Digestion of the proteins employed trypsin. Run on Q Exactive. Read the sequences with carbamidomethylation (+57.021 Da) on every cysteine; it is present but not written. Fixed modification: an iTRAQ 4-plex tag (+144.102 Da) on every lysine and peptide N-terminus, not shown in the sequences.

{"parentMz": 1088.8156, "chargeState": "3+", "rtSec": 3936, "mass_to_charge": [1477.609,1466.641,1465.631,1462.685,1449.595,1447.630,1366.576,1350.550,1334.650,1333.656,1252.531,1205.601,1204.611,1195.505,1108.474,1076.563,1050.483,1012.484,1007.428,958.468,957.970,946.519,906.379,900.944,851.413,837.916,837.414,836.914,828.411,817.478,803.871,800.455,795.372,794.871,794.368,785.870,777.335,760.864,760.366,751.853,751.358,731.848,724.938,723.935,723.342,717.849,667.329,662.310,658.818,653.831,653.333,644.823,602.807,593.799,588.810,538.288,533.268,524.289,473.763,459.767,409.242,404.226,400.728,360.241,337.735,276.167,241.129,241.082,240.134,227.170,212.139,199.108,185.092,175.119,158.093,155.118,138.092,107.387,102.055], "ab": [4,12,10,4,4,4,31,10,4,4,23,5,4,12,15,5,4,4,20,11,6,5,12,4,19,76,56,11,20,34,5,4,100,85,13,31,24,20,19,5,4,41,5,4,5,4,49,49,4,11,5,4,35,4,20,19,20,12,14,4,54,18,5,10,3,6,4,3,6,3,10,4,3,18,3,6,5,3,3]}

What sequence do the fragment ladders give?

For the precursor at m/z 1088.8156 in charge state 3+, the neutral mass is 3263.425 Da.

y series, C-terminal residue first, counted from water plus a proton (19.018):
y1 175.119: +156.101 = R
y2 276.167: +101.048 = T
y3 404.226: +128.059 = Q
y4 533.268: +129.042 = E
y5 662.310: +129.042 = E
y6 777.335: +115.025 = D
y7 906.379: +129.044 = E
y8 1007.428: +101.049 = T
y9 1108.474: +101.046 = T
y10 1195.505: +87.031 = S
y11 1252.531: +57.026 = G
y12 1366.576: +114.045 = N
y13 1465.631: +99.055 = V
From the final y ion to the full peptide (MH+): 1798.80 = a gap of unknown composition

With a proton (1.007) as the starting point, the b ladder from the N-terminus reads:
b? 817.478: +816.471 = a gap of unknown composition
b? 946.519: +129.041 = E
b? 1204.611: +258.092 = tentatively E + E
b? 1333.656: +129.045 = E
b? 1462.685: +129.029 = E

b 1462.685 plus y 1465.631 differs from the neutral mass plus two protons by 337.12 = a gap of unknown composition

Reading, N- to C-terminus: (816.471 Da)E(258.092 Da)EE(337.12 Da)VNGSTTEDEEQTR (unresolved stretches are given as masses).

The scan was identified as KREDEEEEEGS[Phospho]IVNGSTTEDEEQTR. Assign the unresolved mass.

816.471: [iTRAQ4plex]-K[iTRAQ4plex]RED, 816.470 by calculation
258.092: EE, 258.085 by calculation
337.12: GS[Phospho]I, 337.104 by calculation
Peptide mass: 3263.419 Da (calculated).

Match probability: 99%
Peaks accounted for: 175.119 = y(1); 276.167 = y(2); 404.226 = y(3); 533.268 = y(4); 662.310 = y(5); 777.335 = y(6); 906.379 = y(7); 1007.428 = y(8); 1108.474 = y(9); 1195.505 = y(10); 1252.531 = y(11); 1366.576 = y(12); 1465.631 = y(13); 817.478 = b(4); 409.242 = b(4)++; 946.519 = b(5); 473.763 = b(5)++; 538.288 = b(6)++; 1204.611 = b(7); 602.807 = b(7)++; 1333.656 = b(8); 667.329 = b(8)++; 1462.685 = b(9); 731.848 = b(9)++; 760.366 = b(10)++; 158.093 = y(1)-NH3; 1447.630 = y(13)-H2O; 800.455 = b(4)-NH3; 400.728 = b(4)-NH3++; 593.799 = b(7)-H2O++; 658.818 = b(8)-NH3++; 723.342 = b(9)-NH3++; 751.358 = b(10)-H2O++; 751.853 = b(10)-NH3++; 794.871 = b(11)-H3PO4++; 851.413 = b(12)-H3PO4++; 900.944 = b(13)-H3PO4++; 957.970 = b(14)-H3PO4++; 102.055 = E immonium; 760.864 = b(10)++ isotope; 795.372 = b(11)-H3PO4++ isotope; 958.468 = b(14)-H3PO4++ isotope; 1334.650 = b(8) isotope; 1466.641 = y(13) isotope